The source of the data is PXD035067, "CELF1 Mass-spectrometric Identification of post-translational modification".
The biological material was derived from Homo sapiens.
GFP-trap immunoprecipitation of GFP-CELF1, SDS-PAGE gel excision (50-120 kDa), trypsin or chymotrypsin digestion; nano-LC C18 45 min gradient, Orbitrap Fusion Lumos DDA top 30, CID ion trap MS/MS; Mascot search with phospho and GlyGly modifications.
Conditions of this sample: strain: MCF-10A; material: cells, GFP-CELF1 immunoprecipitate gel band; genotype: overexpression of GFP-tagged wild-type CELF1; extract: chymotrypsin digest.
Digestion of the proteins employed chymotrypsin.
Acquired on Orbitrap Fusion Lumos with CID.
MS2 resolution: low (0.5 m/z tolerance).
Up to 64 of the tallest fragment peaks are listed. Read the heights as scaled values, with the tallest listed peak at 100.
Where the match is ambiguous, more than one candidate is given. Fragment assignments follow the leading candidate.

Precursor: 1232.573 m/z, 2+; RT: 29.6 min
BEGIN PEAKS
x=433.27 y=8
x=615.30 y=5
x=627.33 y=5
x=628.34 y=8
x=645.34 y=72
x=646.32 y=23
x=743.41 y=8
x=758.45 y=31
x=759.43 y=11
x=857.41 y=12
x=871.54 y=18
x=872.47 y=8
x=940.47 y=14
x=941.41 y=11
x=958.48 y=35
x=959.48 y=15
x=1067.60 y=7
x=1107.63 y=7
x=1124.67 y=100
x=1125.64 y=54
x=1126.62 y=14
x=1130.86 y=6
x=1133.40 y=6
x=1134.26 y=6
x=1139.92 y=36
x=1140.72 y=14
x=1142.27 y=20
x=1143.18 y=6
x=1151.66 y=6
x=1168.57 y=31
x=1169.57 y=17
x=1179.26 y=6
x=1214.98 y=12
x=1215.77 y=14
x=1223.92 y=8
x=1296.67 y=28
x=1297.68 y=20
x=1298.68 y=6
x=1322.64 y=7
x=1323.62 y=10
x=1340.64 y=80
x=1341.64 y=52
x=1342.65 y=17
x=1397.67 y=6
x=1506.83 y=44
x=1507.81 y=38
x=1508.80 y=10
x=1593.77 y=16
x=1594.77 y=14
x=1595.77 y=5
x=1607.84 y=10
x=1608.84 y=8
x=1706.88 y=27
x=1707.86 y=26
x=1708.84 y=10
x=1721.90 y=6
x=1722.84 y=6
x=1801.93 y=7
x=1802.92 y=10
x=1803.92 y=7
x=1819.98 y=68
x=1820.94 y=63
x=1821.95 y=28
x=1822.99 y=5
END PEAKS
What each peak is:
433.27: y(3)
645.34: y(5)
758.45: y(6)
871.54: y(7)
1067.60: y(9)
1124.67: y(10)
1296.67: y(12)
1506.83: y(14)
1607.84: y(15)
1721.90: y(16)
1139.92: y(20) 2+
615.30: b(5)
743.41: b(6)
857.41: b(7)
958.48: b(8)
1168.57: b(10)
1340.64: b(12)
1397.67: b(13)
1593.77: b(15)
1706.88: b(16)
1819.98: b(17)
1142.27: b(21) 2+
627.33: y(5)-H2O
628.34: y(5)-NH3
1107.63: y(10)-NH3
1130.86: y(20)-H2O 2+
940.47: b(8)-H2O
1151.66: b(10)-NH3
1322.64: b(12)-H2O
1323.62: b(12)-NH3
1801.93: b(17)-H2O
1802.92: b(17)-NH3
646.32: y(5) M+1
759.43: y(6) M+1
872.47: y(7) M+1
959.48: b(8) M+1
1125.64: y(10) M+1
1169.57: b(10) M+1
1297.68: y(12) M+1
1341.64: b(12) M+1
1507.81: y(14) M+1
1594.77: b(15) M+1
1608.84: y(15) M+1
1707.86: b(16) M+1
1722.84: y(16) M+1
1803.92: b(17)-NH3 M+1
1820.94: b(17) M+1
Leading candidate: ADHYQQNTPIGDGPVLLPDNHY
Assignment confidence: 0.99
Other possibilities: n/a
Molecular formula: C109H158N30O36
Calculated mass: 2463.1455 Da
Cleavages seen: 13 of 21
From protein: Green fluorescent protein (GFP, P42212)